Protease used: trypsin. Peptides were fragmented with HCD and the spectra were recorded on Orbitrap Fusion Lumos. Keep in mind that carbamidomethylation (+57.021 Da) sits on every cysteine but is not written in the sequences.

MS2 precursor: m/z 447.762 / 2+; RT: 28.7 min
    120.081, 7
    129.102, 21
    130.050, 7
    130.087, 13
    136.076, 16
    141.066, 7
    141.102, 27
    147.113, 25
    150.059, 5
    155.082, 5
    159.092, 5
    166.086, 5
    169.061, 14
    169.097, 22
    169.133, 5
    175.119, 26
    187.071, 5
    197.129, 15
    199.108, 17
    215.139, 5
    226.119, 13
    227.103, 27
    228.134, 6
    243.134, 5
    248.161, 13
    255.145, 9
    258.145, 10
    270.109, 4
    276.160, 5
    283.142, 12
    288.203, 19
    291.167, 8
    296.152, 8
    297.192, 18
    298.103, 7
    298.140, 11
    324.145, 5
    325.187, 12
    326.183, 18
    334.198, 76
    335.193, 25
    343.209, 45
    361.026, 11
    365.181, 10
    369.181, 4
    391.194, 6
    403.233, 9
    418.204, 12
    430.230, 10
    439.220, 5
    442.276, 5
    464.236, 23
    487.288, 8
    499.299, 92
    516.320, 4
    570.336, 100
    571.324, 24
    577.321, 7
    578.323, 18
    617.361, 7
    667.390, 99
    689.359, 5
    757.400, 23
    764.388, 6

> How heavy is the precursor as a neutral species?
The neutral mass is 893.509 Da, from (m/z − 1.00728) × 2.

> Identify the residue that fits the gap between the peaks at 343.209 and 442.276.
Observed 99.067, residue mass 99.068, matched to valine (V).

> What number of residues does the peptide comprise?
Residues: 10.

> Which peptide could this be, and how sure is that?
GGLPAGVPAR
Posterior probability: 99%

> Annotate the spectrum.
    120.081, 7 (unknown)
    129.102, 21 (unknown)
    130.050, 7 (unknown)
    130.087, 13 (unknown)
    136.076, 16 (unknown)
    141.066, 7 (unknown)
    141.102, 27 (internal-PA-28)
    147.113, 25 (unknown)
    150.059, 5 (unknown)
    155.082, 5 (unknown)
    159.092, 5 (unknown)
    166.086, 5 (unknown)
    169.061, 14 (unknown)
    169.097, 22 (internal-PA)
    169.133, 5 (internal-VP-28)
    175.119, 26 (y1)
    187.071, 5 (unknown)
    197.129, 15 (internal-VP)
    199.108, 17 (unknown)
    215.139, 5 (unknown)
    226.119, 13 (internal-PAG)
    227.103, 27 (unknown)
    228.134, 6 (b3)
    243.134, 5 (unknown)
    248.161, 13 (unknown)
    255.145, 9 (unknown)
    258.145, 10 (unknown)
    270.109, 4 (unknown)
    276.160, 5 (unknown)
    283.142, 12 (unknown)
    288.203, 19 (unknown)
    291.167, 8 (unknown)
    296.152, 8 (unknown)
    297.192, 18 (a4)
    298.103, 7 (unknown)
    298.140, 11 (unknown)
    324.145, 5 (unknown)
    325.187, 12 (b4)
    326.183, 18 (y3-17)
    334.198, 76 (y7(2+))
    335.193, 25 (unknown)
    343.209, 45 (y3)
    361.026, 11 (unknown)
    365.181, 10 (unknown)
    369.181, 4 (unknown)
    391.194, 6 (unknown)
    403.233, 9 (unknown)
    418.204, 12 (unknown)
    430.230, 10 (unknown)
    439.220, 5 (unknown)
    442.276, 5 (y4)
    464.236, 23 (unknown)
    487.288, 8 (unknown)
    499.299, 92 (y5)
    516.320, 4 (unknown)
    570.336, 100 (y6)
    571.324, 24 (unknown)
    577.321, 7 (unknown)
    578.323, 18 (unknown)
    617.361, 7 (unknown)
    667.390, 99 (y7)
    689.359, 5 (unknown)
    757.400, 23 (unknown)
    764.388, 6 (unknown)